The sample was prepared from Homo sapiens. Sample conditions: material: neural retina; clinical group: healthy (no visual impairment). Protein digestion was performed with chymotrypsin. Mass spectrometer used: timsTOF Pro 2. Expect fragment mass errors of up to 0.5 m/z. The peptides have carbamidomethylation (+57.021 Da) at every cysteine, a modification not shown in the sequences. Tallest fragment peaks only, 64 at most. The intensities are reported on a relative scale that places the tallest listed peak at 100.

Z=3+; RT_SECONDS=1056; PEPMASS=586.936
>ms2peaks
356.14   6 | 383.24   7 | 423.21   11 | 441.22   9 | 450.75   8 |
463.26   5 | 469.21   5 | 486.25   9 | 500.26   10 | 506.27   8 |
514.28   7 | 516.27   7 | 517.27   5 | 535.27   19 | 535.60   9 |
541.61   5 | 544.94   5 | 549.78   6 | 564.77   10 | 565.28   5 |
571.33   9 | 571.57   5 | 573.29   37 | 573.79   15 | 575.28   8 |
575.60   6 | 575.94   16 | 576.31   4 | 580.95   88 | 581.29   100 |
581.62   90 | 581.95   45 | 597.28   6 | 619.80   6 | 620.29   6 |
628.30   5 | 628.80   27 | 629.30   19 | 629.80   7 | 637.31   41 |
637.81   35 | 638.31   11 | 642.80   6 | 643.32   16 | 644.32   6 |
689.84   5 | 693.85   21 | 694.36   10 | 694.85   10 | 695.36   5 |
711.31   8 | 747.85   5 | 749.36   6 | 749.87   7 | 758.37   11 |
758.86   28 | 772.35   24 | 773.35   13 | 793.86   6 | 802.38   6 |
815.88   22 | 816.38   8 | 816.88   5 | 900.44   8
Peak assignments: 356.14 b(3)-NH3, 383.24 y(3), 450.75 y(7)++, 469.21 b(4)-NH3, 486.25 b(4), 514.28 y(4), 516.27 y(8)++, 573.29 y(9)++, 581.29 precursor-H2O+++, 597.28 b(5)-NH3, 637.31 y(10)++, 643.32 y(5), 644.32 y(5) isotope, 693.85 y(11)++, 711.31 b(6)-NH3, 758.37 y(12)++, 772.35 y(6), 773.35 y(6) isotope, 802.38 b(13)++, 815.88 y(13)++, 900.44 y(7)
Call: QDEIQNMKEEMARH
Estimated confidence: very high
Alternatives: none
Intensity explained: 38%
Bond coverage: 12 of 13
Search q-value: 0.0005
Measured neutral mass: 1757.786 Da
Cleavage: one end was not made by the enzyme
Order not fixed by the main ion series: A12-R13